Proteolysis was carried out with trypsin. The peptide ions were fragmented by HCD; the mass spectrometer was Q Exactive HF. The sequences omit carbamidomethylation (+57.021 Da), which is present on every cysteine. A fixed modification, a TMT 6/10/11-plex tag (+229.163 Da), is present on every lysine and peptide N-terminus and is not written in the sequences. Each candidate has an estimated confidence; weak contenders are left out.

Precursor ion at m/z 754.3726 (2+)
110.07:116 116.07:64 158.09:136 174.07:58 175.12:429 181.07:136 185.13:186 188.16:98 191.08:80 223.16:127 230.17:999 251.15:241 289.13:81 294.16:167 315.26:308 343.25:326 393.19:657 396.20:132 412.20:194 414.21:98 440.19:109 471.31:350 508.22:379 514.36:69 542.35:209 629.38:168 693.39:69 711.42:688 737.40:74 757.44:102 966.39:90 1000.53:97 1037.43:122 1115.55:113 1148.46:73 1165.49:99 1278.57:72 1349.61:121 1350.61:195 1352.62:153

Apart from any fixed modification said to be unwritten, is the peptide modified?
No, none.

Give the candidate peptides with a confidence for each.
IQASQQDDSMR
Certainty: confident
Runners-up: nothing close

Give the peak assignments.
158.09 y(1)-NH3, 175.12 y(1), 230.17 cleaved tag, 289.13 y(2)-NH3, 315.26 a(1), 343.25 b(1), 393.19 y(3), 471.31 b(2), 508.22 y(4), 514.36 a(3), 542.35 b(3), 629.38 b(4), 757.44 b(5), 966.39 y(8), 1000.53 b(7), 1037.43 y(9), 1115.55 b(8), 1148.46 y(10)-NH3, 1165.49 y(10)

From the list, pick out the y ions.
y1, y3, y4, y8, y9 and y10.

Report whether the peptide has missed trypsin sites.
No missed cleavages.